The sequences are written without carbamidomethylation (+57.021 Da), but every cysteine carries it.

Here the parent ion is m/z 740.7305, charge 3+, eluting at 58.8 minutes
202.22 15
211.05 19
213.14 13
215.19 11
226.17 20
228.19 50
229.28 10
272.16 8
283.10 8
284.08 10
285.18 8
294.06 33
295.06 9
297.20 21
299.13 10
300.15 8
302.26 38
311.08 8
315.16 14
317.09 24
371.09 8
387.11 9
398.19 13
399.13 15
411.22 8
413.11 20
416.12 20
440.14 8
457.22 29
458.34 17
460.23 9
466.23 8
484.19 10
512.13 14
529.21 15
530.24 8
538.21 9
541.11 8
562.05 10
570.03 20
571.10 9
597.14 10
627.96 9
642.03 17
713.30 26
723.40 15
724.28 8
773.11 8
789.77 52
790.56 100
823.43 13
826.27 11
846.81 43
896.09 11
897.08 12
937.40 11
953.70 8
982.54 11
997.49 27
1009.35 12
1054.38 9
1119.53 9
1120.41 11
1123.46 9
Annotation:
y2	294.06
y3	457.22
y8	982.54
y9	1119.53
y10^2	642.03
y13^2	789.77
y14^2	846.81
y15^2	896.09
y16^2	953.70
y17^2	997.49
y18^2	1054.38
b2	228.19
b3	315.16
b5	529.21
b15^2	826.27
y3-NH3	440.14
b2-NH3	211.05
b3-H2O	297.20
b4-NH3	413.11
b5-NH3	512.13
Match: INSDVLPQAYHDLALIYFK - firm
Mods: none; Precursor mass error: +3.2 ppm; Intensity explained: 40%; Bonds covered: 12 of 18; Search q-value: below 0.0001; Source protein: Response regulator aspartate phosphatase E (rapE, P45943); Protein positions: 252-270; Neutral mass: 2219.170 Da; Residues the ladder does not order: P7-A9, D12-L15, F18-K19

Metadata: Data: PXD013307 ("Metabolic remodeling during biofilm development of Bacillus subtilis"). The sample is from Bacillus subtilis subsp. subtilis NCIB 3610 = ATCC 6051 = DSM 10. Recorded for this sample: strain: NCIB 3610; material: pellicle biofilm cells; time: 32 h. Digestion protease: trypsin. Precursor fragmentation: HCD. Fragments were measured at unit resolution, so match them within 0.5 m/z.